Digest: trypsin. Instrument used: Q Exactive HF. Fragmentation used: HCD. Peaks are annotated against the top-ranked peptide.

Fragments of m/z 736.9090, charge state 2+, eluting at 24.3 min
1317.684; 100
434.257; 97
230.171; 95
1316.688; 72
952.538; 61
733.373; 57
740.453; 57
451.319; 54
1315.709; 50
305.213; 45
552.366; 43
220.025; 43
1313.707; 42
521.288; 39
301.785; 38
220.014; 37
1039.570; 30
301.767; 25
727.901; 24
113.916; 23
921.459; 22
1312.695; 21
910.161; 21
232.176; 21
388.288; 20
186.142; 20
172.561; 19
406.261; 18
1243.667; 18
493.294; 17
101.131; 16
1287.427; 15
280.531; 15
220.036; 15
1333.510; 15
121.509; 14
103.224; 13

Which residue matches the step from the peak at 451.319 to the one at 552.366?
The gap amounts to 101.047; the matching residue is threonine (T) at residue mass 101.048.

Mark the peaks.
* 451.319 = y1 +K[TMTpro]
* 552.366 = y2 +T
* 740.453 = y4 +ST
* 952.538 = y6 +PD
* 1039.570 = y7 +S
* 434.257 = b1 +[TMTpro]-E
* 521.288 = b2 +S
* 733.373 = b4 +PD
* 921.459 = b6 +ST
* 406.261 = a1
* 493.294 = a2
* 727.901 = precursor-H2O++

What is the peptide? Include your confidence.
[TMTpro]-ESPDSTTK[TMTpro] (98%)

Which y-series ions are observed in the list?
y1, y2, y4, y6 and y7.

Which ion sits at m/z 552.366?
m/z 552.366 is assigned as y2, that is, the last 2 residues (TK), charge 1+.